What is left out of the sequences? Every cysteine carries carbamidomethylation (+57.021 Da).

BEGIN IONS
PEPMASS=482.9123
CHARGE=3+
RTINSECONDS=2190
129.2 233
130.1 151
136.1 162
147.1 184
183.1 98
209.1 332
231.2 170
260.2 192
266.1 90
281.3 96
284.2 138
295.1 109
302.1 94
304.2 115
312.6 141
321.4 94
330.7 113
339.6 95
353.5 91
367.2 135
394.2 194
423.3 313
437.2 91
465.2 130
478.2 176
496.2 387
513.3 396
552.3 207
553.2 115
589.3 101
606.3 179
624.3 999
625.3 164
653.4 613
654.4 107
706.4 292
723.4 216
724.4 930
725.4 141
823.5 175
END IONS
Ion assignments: 129.2: y1-H2O | 136.1: immonium Y | 147.1: y1 | 209.1: b2 | 260.2: y2 | 266.1: b3 | 312.6: b6²⁺ | 367.2: b4 | 423.3: y3 | 478.2: b5-H2O | 496.2: b5 | 552.3: y4 | 606.3: b6-H2O | 624.3: b6 | 625.3: b6 M+1 | 653.4: y5 | 654.4: y5 M+1 | 706.4: y6-H2O or b7-NH3 | 723.4: b7 | 724.4: y6 | 725.4: y6 M+1 | 823.5: y7
Ranked matches:
1) AHGTEQVATEYLK, probability 99%
Modified residues: none
Precursor error: +0.0 ppm
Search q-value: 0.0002
Residues the ladder does not order: A1-H2

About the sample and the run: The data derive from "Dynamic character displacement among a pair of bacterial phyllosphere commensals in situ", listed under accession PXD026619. The study's record names Rhizobium sp. Leaf68 and Sphingomonas sp. Leaf257. Digest: trypsin. How were the spectra acquired? On Orbitrap Fusion, using HCD. Fragment m/z values are accurate only to about 0.5.